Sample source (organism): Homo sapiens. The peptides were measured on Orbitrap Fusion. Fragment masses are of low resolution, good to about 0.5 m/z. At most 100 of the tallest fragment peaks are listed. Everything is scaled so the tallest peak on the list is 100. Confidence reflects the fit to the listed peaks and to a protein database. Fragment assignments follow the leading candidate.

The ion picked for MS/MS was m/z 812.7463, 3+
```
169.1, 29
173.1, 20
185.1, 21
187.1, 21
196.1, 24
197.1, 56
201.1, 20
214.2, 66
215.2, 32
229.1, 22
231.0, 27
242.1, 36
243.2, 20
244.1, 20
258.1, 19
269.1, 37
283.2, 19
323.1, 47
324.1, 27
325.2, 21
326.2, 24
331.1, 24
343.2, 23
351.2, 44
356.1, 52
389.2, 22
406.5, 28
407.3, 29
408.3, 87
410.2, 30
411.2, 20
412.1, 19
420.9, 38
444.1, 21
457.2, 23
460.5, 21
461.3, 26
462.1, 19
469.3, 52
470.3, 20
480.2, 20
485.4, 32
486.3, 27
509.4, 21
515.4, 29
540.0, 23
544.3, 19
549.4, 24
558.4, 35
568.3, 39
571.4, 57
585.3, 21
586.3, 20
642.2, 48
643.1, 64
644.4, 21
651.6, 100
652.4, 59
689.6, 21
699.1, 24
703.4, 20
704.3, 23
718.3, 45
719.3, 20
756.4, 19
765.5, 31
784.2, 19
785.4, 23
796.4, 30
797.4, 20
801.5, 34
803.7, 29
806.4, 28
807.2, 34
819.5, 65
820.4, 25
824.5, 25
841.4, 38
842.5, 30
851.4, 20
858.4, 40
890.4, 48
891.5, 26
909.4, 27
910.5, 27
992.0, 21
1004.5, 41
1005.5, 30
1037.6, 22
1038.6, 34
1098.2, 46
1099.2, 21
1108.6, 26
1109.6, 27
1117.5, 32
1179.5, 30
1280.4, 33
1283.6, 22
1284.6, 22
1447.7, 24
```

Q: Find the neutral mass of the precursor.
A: Neutral mass: 2435.217 Da; formula: (m/z − 1.00728) × 3.

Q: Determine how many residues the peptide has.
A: 22 amino acid residues.

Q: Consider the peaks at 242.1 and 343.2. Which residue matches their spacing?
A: That is a gap of 101.1, so it matches threonine (T) (residue mass 101.0).

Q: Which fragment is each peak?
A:
214.2	a2
242.1	b2
326.2	b3-NH3
343.2	b3
351.2	y3
408.3	y4
410.2	y7++
571.4	y5
703.4	b6-H2O
704.3	b6-NH3
718.3	y6
719.3	y6 M+1
819.5	y7
820.4	y7 M+1
841.4	b7-NH3
858.4	b7 or y16++
890.4	y8
891.5	y8 M+1
1004.5	y9
1005.5	y9 M+1
1098.2	y20++
1117.5	y10
1447.7	y14

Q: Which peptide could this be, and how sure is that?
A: QLTLQHHMGSADLNATFYGPVK[Label:13C(6)15N(2)] - 0.99

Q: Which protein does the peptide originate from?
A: Cullin-3 (CUL3, Q13618), residues 547 to 568.

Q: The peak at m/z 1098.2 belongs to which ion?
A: m/z 1098.2 is due to y20++, that is, the last 20 residues (TLQHHMGSADLNATFYGPVK), charge 2+.

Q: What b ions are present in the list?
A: b2 and b3.

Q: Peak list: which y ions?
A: y3, y4, y5, y6, y7, y8, y9, y10, y14 and y20.